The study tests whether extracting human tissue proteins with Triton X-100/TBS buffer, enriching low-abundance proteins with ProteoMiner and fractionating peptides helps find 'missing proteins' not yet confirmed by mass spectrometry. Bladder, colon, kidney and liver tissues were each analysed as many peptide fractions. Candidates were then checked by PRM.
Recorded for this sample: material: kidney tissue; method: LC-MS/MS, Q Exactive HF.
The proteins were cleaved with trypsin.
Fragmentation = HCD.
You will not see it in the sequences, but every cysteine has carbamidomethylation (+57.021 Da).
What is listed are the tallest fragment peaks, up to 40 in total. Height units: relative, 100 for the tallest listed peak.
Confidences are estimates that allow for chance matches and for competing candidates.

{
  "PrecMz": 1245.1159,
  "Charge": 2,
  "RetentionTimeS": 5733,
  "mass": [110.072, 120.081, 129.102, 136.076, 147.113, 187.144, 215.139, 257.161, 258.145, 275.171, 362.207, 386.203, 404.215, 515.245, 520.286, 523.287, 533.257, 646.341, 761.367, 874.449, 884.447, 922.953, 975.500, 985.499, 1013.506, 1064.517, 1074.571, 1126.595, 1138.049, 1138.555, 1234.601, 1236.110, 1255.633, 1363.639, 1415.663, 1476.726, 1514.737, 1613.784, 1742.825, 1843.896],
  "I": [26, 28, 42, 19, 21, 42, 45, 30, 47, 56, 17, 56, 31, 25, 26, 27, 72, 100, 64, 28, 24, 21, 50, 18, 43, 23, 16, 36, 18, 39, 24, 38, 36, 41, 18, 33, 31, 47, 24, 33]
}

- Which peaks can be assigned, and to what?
  * 110.072 = imm(H)
* 120.081 = imm(F)
* 129.102 = y1-H2O+
* 147.113 = y1+
* 187.144 = a2+
* 215.139 = b2+
* 257.161 = y2-H2O+
* 258.145 = y2-NH3+
* 275.171 = y2+
* 362.207 = b3+
* 386.203 = y3-H2O+
* 404.215 = y3+
* 515.245 = y4-H2O+
* 533.257 = y4+
* 646.341 = y5+
* 761.367 = y6+
* 874.449 = y7+
* 975.500 = y8+
* 1013.506 = b9+
* 1064.517 = y18++
* 1074.571 = y9+
* 1126.595 = b10+
* 1138.049 = y19++
* 1138.555 = y19++ iso1
* 1234.601 = y10+
* 1236.110 = precursor-H2O++
* 1255.633 = b11+
* 1363.639 = y11+
* 1415.663 = b12+
* 1476.726 = y12+
* 1514.737 = b13+
* 1613.784 = y13+
* 1742.825 = y14+
* 1843.896 = b16+

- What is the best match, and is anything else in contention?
  TLFTGNLEHLECVTLDIEEQK, 99%

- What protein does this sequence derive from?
  Low-density lipoprotein receptor-related protein 2 (LRP2, P98164), residues 1912 to 1932.

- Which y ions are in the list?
  y1, y2, y3, y4, y5, y6, y7, y8, y9, y10, y11, y12, y13, y14, y18 and y19.

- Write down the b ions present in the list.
  b2, b3, b9, b10, b11, b12, b13 and b16.